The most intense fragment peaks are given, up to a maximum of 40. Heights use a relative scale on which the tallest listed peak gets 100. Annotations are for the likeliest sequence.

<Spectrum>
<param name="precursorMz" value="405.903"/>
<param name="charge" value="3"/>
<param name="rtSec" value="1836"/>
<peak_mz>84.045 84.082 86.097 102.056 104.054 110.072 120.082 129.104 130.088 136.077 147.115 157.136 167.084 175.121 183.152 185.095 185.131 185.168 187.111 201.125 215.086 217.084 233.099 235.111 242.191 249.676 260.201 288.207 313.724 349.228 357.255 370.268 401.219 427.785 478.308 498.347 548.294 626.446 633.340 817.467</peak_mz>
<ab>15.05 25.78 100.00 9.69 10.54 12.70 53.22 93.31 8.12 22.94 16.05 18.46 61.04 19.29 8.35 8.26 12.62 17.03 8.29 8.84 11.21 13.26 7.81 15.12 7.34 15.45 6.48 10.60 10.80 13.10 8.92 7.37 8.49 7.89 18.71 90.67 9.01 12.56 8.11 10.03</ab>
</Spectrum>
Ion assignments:
175.121 y1 +R
288.207 y2 +L
498.347 y4 +PI
249.676 y4 2+
626.446 y5 +K
313.724 y5 2+
370.268 y6 2+ +I
427.785 y7 2+ +D
478.308 y8 2+ +T
102.056 a1
233.099 a2
84.045 imm(E-H2O)
84.082 imm(K-NH3)
86.097 imm(L/I)
104.054 imm(M)
Candidates:
* EMTDIKPILR (prob. 0.99)
Molecular formula: C53H94N14O16S
Calculated monoisotopic mass: 1214.6693 Da
Share of listed intensity explained: 44%
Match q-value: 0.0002
Protein match: Presequence protease, mitochondrial (PITRM1, Q5JRX3)
Organism: Homo sapiens

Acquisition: The sample originates from Homo sapiens. The sample: strain: HK-2; material: cells; treatment: sodium oxalate. The protein sample was treated with trypsin for digestion. Acquisition: HCD on Q Exactive.